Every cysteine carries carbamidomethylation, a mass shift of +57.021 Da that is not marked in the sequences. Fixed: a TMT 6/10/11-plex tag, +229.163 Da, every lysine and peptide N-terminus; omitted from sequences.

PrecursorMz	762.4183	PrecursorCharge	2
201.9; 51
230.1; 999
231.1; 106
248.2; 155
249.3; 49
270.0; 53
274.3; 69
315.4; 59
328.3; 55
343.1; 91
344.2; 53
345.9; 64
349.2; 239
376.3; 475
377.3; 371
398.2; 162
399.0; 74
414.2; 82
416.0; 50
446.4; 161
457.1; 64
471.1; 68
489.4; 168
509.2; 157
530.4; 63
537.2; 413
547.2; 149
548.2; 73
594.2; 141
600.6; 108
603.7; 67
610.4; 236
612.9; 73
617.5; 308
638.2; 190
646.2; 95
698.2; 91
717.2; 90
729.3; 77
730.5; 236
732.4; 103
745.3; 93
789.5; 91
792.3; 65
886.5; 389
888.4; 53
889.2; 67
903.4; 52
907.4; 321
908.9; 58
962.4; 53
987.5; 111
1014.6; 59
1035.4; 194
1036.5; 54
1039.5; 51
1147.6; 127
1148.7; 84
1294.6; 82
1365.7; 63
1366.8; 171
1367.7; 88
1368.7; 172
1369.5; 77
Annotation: y(1) at 376.3 | b(2) at 537.2 | y(6) at 886.5 | b(6) at 907.4 | y(3) at 617.5 | a(1) at 349.2 | a(3) at 610.4 | b(7) at 1035.4 | b(3) at 638.2 | y(2) at 489.4 | a(2) at 509.2 | y(8) at 1147.6 | y(7) at 987.5 | y(4) at 732.4 | y(5) at 789.5 | y(8)+i at 1148.7 | b(5) at 792.3 | b(7)+i at 1036.5
Putative IDs:
1) FCTPGDQIK [very strong]
Formula: C62[13C]8H112N14[15N]2O19S; Theoretical neutral mass: 1522.8219 Da; Intensity explained: 42%; Bond coverage: 8 of 8; Measured neutral mass: 1522.822 Da

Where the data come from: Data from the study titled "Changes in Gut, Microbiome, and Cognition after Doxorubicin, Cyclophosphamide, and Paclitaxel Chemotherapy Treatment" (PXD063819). The biological material was derived from Mus musculus. Proteolysis was carried out with trypsin. These spectra were measured on Orbitrap Eclipse. The fragment scans are low resolution (about ±0.5 m/z).